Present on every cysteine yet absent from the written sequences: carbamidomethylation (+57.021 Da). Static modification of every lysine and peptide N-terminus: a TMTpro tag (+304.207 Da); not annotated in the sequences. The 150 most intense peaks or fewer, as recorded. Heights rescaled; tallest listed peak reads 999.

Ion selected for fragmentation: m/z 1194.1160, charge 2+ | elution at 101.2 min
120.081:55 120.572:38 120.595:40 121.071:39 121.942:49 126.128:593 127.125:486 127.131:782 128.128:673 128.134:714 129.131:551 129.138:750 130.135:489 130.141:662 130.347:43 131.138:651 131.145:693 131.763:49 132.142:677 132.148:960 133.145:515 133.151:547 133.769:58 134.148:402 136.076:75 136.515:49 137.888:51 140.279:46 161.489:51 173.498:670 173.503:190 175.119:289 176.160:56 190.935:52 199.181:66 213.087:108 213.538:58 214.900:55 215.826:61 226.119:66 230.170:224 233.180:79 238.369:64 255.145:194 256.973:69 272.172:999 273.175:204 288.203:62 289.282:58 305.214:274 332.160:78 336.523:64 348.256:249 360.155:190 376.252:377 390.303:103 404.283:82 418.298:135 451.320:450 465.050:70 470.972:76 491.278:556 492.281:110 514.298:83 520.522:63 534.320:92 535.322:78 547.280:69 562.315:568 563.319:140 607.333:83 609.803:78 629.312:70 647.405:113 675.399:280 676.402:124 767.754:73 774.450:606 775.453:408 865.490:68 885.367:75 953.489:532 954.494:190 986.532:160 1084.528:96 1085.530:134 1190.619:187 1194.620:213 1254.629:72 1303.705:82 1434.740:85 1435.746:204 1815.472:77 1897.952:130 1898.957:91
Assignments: 175.119: y1 +R; 272.172: y2 +P; 514.298: y4 +LE; 774.450: y6 +FI; 986.532: y8 +PD; 1190.619: y10 +GF; 1303.705: y11 +I; 1434.740: y12 +M; 376.252: b1 +A; 491.278: b2 +D; 562.315: b3 +A; 675.399: b4 +I; 953.489: b6 +YD; 1084.528: b7 +M; 1254.629: b9 +IG; 255.145: y2-NH3; 348.256: a1; 534.320: a3; 647.405: a4; 213.087: PD internal; 360.155: FPD internal; 120.081: imm(F); 136.076: imm(Y); 305.214: intact tag; 126.128: tag reporter; 127.125: tag reporter; 127.131: tag reporter; 128.128: tag reporter; 128.134: tag reporter; 129.131: tag reporter; 129.138: tag reporter; 130.135: tag reporter; 130.141: tag reporter; 131.138: tag reporter; 131.145: tag reporter; 132.142: tag reporter; 132.148: tag reporter; 133.145: tag reporter; 133.151: tag reporter; 134.148: tag reporter; 273.175: y2 iso1; 492.281: b2 iso1; 563.319: b3 iso1; 676.402: b4 iso1; 775.453: y6 iso1; 954.494: b6 iso1
Leading candidate: ADAIYDMIGFPDFILEPR
Match confidence: 99%
Precursor mass error: -1.2 ppm
Share of listed intensity explained: 78%
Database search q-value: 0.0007
Organism: Rattus norvegicus
Neutral mass: 2386.217 Da
Order not fixed by the main ion series: Y5-D6, P11-D12, F13-I14, L15-E16

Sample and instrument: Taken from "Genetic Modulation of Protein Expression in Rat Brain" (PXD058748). The analysed material came from Rattus norvegicus. Experimental condition: material: whole brain. Enzyme: trypsin. Mass spectrometer Orbitrap Fusion, fragmentation HCD.